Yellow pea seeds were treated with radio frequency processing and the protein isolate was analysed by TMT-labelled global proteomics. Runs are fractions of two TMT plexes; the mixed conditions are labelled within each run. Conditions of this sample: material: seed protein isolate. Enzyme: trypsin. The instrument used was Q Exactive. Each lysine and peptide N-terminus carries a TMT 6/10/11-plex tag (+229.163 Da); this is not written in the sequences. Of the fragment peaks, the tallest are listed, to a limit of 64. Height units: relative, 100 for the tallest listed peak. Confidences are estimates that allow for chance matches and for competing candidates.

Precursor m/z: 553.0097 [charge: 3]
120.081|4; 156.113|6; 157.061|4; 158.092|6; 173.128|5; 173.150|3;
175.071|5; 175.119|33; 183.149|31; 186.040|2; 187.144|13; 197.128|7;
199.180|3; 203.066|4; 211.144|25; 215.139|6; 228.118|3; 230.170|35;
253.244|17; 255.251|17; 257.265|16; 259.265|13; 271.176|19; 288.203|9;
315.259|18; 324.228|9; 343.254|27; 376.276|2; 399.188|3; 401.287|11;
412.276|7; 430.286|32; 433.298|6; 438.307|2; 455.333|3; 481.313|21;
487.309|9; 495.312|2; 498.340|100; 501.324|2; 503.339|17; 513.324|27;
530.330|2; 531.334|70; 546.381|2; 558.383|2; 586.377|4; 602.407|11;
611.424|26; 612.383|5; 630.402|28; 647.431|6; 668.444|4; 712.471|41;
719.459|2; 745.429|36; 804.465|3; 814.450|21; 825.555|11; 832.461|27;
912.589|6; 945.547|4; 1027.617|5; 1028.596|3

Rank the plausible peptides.
ISTVN[Deamidated]SLTLPILR (prob. 99%)

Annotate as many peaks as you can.
158.09: y1-NH3
175.07: N[Deamidated]S-CO internal
175.12: y1
183.15: LP-CO internal
187.14: LT-CO internal
197.13: LT-H2O internal
203.07: N[Deamidated]S internal
211.14: LP internal
215.14: LT internal
230.17: tag ion
271.18: y2-NH3
288.20: y2
315.26: a1
324.23: LPI internal
343.25: b1
401.29: y3
412.28: b2-H2O
430.29: b2
481.31: y4-NH3
498.34: y4
503.34: a3
513.32: b3-H2O
531.33: b3
602.41: a4
611.42: y5
630.40: b4
712.47: y6
745.43: b5
804.47: a6
814.45: b6-H2O
825.56: y7
832.46: b6
912.59: y8
945.55: b7
1027.62: y9

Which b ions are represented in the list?
b1, b2, b3, b4, b5, b6 and b7.

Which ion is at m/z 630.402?
m/z: 630.402 | Ion: b4 | Description: the first 4 residues (ISTV), charge 1+

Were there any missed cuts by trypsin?
No missed sites.

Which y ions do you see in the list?
y1, y2, y3, y4, y5, y6, y7, y8 and y9.